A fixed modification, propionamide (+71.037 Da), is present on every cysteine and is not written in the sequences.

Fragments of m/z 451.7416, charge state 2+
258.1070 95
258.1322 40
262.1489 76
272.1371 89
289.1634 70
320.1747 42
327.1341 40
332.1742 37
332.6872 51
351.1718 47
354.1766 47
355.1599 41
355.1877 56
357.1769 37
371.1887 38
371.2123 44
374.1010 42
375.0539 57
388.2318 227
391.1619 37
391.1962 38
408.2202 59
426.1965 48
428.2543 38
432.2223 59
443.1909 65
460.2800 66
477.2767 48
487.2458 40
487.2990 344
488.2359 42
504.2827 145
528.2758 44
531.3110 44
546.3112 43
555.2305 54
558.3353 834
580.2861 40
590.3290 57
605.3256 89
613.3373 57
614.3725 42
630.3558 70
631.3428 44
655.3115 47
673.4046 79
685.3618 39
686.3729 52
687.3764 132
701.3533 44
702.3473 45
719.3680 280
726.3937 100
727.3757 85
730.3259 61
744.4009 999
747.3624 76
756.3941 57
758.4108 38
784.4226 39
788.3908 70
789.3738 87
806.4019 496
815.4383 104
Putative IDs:
#1 SAGEAVVNR (prob. 0.99)
Precursor mass error: +7.6 ppm
Backbone bonds with an ion: 7 of 8
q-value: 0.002
Source protein: Proteasome subunit beta type-9 (PSMB9, P28065)
Protein positions: 41-49
Protein's organism: Homo sapiens
Precursor neutral mass: 901.469 Da
Assigned peaks: 289.1634 is y2 +NR, 388.2318 is y3 +V, 487.2990 is y4 +V, 558.3353 is y5 +A, 687.3764 is y6 +E, 744.4009 is y7 +G, 815.4383 is y8 +A, 408.2202 is y8^2+, 272.1371 is y2-NH3, 726.3937 is y7-H2O, 727.3757 is y7-NH3, 327.1341 is b4-H2O, 258.1070 is internal AGE, 357.1769 is internal GEAV

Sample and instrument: The sample was taken from Homo sapiens. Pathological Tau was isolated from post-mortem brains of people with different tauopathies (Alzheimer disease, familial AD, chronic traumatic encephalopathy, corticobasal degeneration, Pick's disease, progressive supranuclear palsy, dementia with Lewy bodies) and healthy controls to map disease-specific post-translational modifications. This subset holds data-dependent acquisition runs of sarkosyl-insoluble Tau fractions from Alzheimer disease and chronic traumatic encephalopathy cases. The sample: material: cerebral cortex; clinical group: Alzheimer disease; extract: sarkosyl-insoluble fraction. The protease here was trypsin. The measurements were made on timsTOF Pro.